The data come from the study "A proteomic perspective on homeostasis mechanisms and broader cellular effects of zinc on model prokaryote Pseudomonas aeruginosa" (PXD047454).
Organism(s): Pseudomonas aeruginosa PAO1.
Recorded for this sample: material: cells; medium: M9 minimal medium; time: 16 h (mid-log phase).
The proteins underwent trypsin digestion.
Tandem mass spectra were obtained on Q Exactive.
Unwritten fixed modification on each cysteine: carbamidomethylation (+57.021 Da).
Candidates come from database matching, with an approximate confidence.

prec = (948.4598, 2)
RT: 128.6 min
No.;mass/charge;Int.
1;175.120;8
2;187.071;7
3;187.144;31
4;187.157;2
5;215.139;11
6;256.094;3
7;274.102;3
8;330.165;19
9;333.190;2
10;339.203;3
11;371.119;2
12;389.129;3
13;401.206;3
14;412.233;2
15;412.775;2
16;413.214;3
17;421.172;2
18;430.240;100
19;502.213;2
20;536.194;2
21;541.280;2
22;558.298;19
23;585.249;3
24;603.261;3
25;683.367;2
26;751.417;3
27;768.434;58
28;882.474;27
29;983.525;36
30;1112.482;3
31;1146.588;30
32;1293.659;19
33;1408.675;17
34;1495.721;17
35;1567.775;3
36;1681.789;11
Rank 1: TIDASDFYTNPIQPSAR - high, 99%
Monoisotopic mass: 1894.9061 Da | Mass error: -0.6 ppm | Share of listed intensity explained: 95% | Order not shown by the fragments: T1-I2, P11-I12, S15-A16
Fragment assignments:
  175.120 y1+
  187.071 DA internal
  187.144 a2+
  215.139 b2+
  256.094 DAS-H2O internal
  274.102 DAS internal
  330.165 b3+
  333.190 y3+
  339.203 PIQ internal
  389.129 DASD internal
  401.206 b4+
  412.233 y4-H2O+
  413.214 y4-NH3+
  421.172 ASDF internal
  430.240 y4+
  558.298 y5+
  585.249 b6-H2O+
  603.261 b6+
  751.417 y7-NH3+
  768.434 y7+
  882.474 y8+
  983.525 y9+
  1146.588 y10+
  1293.659 y11+
  1408.675 y12+
  1495.721 y13+
  1681.789 y15+